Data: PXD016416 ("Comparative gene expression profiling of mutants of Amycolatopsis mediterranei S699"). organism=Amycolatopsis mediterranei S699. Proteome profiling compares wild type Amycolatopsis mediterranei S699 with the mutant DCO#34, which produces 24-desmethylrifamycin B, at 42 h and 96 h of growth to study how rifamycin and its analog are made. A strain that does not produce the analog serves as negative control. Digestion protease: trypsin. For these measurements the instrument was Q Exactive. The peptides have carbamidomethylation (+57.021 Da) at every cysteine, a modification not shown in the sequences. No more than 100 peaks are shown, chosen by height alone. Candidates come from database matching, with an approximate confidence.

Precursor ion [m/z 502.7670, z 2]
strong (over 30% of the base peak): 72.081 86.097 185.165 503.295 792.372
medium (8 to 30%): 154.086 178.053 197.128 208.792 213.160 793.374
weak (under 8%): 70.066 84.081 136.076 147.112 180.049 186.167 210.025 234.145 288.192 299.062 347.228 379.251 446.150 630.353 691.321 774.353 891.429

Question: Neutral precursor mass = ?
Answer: 1003.519 Da = 2 × (m/z − 1.00728).

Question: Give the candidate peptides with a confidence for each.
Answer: IVTNDDLSK (0.99)

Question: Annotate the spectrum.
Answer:
147.112: y1
234.145: y2
347.228: y3
691.321: y6
792.372: y7
891.429: y8
213.160: b2
774.353: y7-18
185.165: a2
446.150: internal-TNDD
72.081: imm V
84.081: imm K-17
86.097: imm L/I
186.167: a2+i
793.374: y7+i

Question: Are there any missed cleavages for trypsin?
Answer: No missed sites.

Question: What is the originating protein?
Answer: Beta-ketoacyl-[acyl-carrier-protein] synthase III (fabH, A0A9R0NU14), residues 29 to 37.